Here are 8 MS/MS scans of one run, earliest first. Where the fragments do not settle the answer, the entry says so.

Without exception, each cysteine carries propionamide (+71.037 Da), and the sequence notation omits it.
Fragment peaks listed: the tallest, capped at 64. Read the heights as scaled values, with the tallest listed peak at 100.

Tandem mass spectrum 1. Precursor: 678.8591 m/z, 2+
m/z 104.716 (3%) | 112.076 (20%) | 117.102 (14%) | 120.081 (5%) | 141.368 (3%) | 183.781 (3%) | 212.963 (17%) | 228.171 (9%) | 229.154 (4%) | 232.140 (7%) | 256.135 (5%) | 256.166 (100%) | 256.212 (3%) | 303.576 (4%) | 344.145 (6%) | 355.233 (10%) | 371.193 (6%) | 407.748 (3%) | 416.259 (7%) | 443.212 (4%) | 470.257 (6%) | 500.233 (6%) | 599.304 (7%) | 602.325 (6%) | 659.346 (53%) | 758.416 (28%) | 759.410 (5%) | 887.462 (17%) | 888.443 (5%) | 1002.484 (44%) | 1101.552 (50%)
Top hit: (fo)-VKVDEVGGEALGR (0.70) or VK(fo)VDEVGGEALGR (0.15)
These differ only in where the modification sits.
Neutral mass: 1355.704 Da
Peaks accounted for (first sequence):
ion	m/z
a_2	228.17
y_2	232.14
b_2	256.17
VDE internal	344.15
b_3	355.23
y_8-17(2+)	371.19
y_4	416.26
VDEV internal	443.21
b_4	470.26
b_5	599.30
y_6	602.33
y_7	659.35
y_8	758.42
y_9	887.46
y_10	1002.48
y_11	1101.55

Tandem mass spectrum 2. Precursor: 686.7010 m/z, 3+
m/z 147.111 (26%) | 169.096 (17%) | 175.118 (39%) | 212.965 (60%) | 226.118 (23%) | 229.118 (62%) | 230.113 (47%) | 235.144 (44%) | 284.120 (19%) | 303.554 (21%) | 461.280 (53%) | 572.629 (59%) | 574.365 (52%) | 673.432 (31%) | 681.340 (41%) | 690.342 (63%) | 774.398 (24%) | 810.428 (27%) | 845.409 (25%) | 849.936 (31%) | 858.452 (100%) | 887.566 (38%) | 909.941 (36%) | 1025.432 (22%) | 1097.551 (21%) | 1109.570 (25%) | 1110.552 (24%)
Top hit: IDLPAENSNSETIVITGKR picked at isotope +1 (0.90)
Monoisotopic mass: 2056.0800 Da
Neutral mass: 2057.081 Da (M+1 peak)
Order not shown by the fragments: I1-D2, P4-A5, E6-E11, T12-I13, T16-K18
Peaks accounted for:
ion	m/z
PA internal	169.10
y_1	175.12
b_2	229.12
y_4	461.28
y_5	574.37
y_6	673.43
y_14(2+)	774.40
y_16-17(2+)	849.94
y_16(2+)	858.45
y_8	887.57

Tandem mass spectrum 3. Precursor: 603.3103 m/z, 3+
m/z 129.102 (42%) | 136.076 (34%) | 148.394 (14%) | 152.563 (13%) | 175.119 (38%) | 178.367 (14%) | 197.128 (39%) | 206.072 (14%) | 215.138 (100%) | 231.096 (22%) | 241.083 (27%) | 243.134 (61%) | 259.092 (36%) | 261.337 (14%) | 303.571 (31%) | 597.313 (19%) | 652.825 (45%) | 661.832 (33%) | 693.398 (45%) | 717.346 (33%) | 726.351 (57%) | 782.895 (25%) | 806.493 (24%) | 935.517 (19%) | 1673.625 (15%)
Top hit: EIIEEEEEINYLKR picked at isotope +1 (0.99)
Monoisotopic mass: 1805.9047 Da
Neutral mass: 1806.909 Da (M+1 peak)
Order not shown by the fragments: E1-I2, N10-K13
Peaks accounted for:
ion	m/z
imm. Y	136.08
y_1	175.12
a_2	215.14
EE-28 internal	231.10
EE-18 internal	241.08
b_2	243.13
EE internal	259.09
y_9(2+)	597.31
y_10-18(2+)	652.83
y_10(2+)	661.83
y_5	693.40
y_11-18(2+)	717.35
y_11(2+)	726.35
y_12(2+)	782.90
y_6	806.49
y_7	935.52

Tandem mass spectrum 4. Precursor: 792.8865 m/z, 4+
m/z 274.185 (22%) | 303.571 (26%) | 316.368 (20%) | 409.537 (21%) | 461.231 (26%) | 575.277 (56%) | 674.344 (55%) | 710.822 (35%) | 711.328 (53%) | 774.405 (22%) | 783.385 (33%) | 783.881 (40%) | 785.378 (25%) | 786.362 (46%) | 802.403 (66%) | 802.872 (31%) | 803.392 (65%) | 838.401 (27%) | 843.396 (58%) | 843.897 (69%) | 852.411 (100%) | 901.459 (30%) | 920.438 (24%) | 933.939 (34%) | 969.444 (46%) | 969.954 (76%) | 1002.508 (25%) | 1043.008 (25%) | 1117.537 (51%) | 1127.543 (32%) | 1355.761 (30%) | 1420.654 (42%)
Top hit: AFLGHSLGHQDAGEPSVYAIDTVQVNGQEK picked at isotope +1 (0.90)
Monoisotopic mass: 3166.5320 Da
Neutral mass: 3167.517 Da (M+1 peak)
Order not shown by the fragments: A1-E14, P15-S16, G27-K30
Peaks accounted for:
ion	m/z
y_4	461.23
y_5	575.28
y_6	674.34
b_14(2+)	710.82
b_14(2+) M+1	711.33
y_7-17	785.38
y_7	802.40
b_16(2+)	802.87
b_17-18(2+)	843.40
b_17-17(2+)	843.90
b_17(2+)	852.41
y_8	901.46
b_18(2+)	933.94
b_19(2+)	969.44
b_19(2+) M+1	969.95
y_9	1002.51
y_10	1117.54
b_14	1420.65

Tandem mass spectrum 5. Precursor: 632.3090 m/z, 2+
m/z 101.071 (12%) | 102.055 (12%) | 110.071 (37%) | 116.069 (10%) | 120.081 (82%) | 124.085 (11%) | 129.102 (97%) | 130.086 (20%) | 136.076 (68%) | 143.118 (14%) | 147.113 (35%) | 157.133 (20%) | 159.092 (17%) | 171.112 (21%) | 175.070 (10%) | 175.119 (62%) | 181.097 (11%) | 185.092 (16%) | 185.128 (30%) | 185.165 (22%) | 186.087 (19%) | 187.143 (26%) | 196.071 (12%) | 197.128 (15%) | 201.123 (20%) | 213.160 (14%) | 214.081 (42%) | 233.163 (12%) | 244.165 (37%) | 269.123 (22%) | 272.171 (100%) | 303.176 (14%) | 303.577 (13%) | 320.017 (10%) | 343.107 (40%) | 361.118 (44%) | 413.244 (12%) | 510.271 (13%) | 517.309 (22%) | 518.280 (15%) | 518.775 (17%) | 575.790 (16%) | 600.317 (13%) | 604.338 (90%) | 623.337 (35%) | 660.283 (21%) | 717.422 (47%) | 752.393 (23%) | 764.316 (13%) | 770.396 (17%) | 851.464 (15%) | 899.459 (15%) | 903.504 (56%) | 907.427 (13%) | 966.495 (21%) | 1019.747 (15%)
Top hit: (fo)-NAM(ox)WLSTIQR (0.80)
Neutral mass: 1262.603 Da
Peaks accounted for:
ion	m/z
imm. Q	101.07
imm. W	159.09
y_1	175.12
a_2	186.09
b_2-18	196.07
b_2	214.08
y_2	303.18
b_3-18	343.11
b_3	361.12
y_4	517.31
y_5	604.34
b_5	660.28
y_6	717.42
y_7	903.50

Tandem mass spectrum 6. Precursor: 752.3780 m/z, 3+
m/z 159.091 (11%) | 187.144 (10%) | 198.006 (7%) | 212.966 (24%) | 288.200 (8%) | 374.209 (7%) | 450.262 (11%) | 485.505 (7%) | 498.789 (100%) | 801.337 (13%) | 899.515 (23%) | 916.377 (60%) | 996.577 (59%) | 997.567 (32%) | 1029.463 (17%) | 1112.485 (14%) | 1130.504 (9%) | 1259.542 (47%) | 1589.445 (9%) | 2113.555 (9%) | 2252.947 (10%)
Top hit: (fo)-VWSRDEDITEPPSILAAAEK (0.30)
Neutral mass: 2254.112 Da
Peaks accounted for:
ion	m/z
imm. W	159.09
y_9(2+)	450.26
y_10(2+)	498.79
b_6	801.34
y_9	899.52
b_7	916.38
y_10	996.58
b_8	1029.46
b_9-18	1112.49
b_9	1130.50
b_10	1259.54

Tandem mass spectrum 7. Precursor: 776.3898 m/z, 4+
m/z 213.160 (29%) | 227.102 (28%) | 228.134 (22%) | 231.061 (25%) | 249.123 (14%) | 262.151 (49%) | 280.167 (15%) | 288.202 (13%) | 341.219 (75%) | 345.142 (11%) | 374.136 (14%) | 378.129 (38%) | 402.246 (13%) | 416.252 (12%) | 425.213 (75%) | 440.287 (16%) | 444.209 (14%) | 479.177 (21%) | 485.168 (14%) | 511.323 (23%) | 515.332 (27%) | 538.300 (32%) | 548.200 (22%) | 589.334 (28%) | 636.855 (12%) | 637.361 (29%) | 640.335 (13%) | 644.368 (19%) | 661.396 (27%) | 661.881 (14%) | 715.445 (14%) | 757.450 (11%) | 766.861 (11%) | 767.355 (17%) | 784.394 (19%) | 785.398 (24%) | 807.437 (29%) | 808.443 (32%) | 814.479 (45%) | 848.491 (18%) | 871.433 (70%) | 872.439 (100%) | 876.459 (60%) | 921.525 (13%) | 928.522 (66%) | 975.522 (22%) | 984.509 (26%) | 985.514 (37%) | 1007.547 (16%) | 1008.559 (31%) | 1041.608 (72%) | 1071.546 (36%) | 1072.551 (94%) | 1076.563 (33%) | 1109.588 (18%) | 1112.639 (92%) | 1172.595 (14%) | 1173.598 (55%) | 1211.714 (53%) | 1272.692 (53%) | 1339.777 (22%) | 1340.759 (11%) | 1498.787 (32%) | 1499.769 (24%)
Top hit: SSSTVTLGCLVSSYM(ox)PEPVTVTWNSGALK picked at isotope +1 (0.60)
Neutral mass: 3101.530 Da (M+1 peak)
Peaks accounted for:
ion	m/z
b_4-18	345.14
b_5-18	444.21
y_6	589.33
y_12(2+)	636.86
y_12(2+) M+1	637.36
y_8	876.46
y_9	975.52
y_10	1076.56
y_12	1272.69
y_14	1498.79

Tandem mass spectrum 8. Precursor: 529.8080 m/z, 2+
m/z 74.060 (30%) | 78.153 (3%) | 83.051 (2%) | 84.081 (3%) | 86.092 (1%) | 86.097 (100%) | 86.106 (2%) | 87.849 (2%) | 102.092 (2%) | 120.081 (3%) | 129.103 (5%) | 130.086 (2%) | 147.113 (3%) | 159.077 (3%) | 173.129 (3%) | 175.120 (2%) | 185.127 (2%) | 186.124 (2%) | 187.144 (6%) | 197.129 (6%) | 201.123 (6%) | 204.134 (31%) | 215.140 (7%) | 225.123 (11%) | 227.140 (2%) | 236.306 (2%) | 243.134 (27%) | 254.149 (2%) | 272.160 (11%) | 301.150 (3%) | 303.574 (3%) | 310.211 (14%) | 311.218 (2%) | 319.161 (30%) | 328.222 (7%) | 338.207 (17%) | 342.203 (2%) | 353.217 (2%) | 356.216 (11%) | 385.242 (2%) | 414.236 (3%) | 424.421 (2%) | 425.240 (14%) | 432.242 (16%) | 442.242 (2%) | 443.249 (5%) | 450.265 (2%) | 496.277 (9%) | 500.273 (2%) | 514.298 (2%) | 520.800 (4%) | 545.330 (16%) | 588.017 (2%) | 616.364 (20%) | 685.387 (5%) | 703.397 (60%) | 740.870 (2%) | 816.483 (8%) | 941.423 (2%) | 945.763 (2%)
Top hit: (fo)-LTLSALLDGK (0.65) or (fo)-LTLSALIDGK (0.20)
The I/L forms fit the peaks equally well.
Neutral mass: 1057.601 Da
Peaks accounted for (first sequence):
ion	m/z
imm. T	74.06
imm. K-17	84.08
imm. L/I	86.10
y_1-18	129.10
y_1-17	130.09
y_1	147.11
SA internal	159.08
LS-28 internal	173.13
AL internal	185.13
y_2-18	186.12
LS internal	201.12
y_2	204.13
a_2	215.14
b_2-18	225.12
b_2	243.13
LSA-18 internal	254.15
LSA internal	272.16
y_3-18	301.15
y_3	319.16
a_3	328.22
b_3-18	338.21
LLD internal	342.20
b_3	356.22
LSAL internal	385.24
y_4-18	414.24
b_4-18	425.24
y_4	432.24
b_4	443.25
y_9-18(2+)	450.27
b_5-18	496.28
precursor-18(2+)	520.80
y_5	545.33
y_6	616.36
y_7-18	685.39
y_7	703.40
y_8	816.48

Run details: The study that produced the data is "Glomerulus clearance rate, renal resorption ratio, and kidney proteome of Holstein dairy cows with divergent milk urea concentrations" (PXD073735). The sample under study is from Bos taurus. The sample: strain: German Holstein; material: kidney cortex and medulla; medium: total mixed ration, 15% crude protein. Protease used: trypsin. Recorded on Q Exactive HF.